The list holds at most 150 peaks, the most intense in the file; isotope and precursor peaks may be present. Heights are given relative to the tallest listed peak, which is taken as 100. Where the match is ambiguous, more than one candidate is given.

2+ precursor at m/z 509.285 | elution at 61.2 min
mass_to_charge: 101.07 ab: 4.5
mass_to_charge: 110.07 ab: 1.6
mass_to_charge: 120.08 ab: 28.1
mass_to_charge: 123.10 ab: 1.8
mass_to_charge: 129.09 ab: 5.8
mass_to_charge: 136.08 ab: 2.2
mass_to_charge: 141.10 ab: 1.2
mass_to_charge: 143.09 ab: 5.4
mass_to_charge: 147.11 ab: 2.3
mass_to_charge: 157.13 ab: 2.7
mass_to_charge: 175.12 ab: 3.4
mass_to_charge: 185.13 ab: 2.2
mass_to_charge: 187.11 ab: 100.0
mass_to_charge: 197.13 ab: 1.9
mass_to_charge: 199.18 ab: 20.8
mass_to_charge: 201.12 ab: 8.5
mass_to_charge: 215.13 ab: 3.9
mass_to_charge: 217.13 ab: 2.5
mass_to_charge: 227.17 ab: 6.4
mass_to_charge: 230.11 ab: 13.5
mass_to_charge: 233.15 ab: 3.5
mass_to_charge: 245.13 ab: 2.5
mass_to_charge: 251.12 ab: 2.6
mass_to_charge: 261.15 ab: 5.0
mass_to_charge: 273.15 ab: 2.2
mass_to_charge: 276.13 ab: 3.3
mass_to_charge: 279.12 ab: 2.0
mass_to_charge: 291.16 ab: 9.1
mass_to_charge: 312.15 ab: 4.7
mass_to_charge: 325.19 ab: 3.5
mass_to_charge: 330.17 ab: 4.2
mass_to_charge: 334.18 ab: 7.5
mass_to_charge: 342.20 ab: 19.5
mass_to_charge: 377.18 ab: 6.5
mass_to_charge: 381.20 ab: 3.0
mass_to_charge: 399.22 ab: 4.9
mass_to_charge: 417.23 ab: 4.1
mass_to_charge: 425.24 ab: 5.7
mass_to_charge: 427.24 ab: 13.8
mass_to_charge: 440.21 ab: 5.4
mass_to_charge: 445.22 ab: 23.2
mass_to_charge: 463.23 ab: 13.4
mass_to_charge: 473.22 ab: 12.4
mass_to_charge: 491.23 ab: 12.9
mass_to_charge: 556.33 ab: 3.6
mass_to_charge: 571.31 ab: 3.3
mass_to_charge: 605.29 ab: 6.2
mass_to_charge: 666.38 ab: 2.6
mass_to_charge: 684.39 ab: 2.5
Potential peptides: {"LIDLTQFPA": "about even", "LIDITQFPA": "about even"}
These differ only by I and L, which have the same mass.
Ion assignments, assuming the first:
187.11  y2
120.08  imm. F
199.18  a2
342.20  b3
230.11  TQ internal
334.18  y3
377.18  TQF internal
227.17  b2
312.15  DLT-H2O internal
101.07  imm. Q
330.17  DLT internal
556.33  b5
276.13  QF internal
666.38  b6-H2O
217.13  FP-CO internal
684.39  b6
245.13  FP internal

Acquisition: The peptides come from proteins digested with trypsin.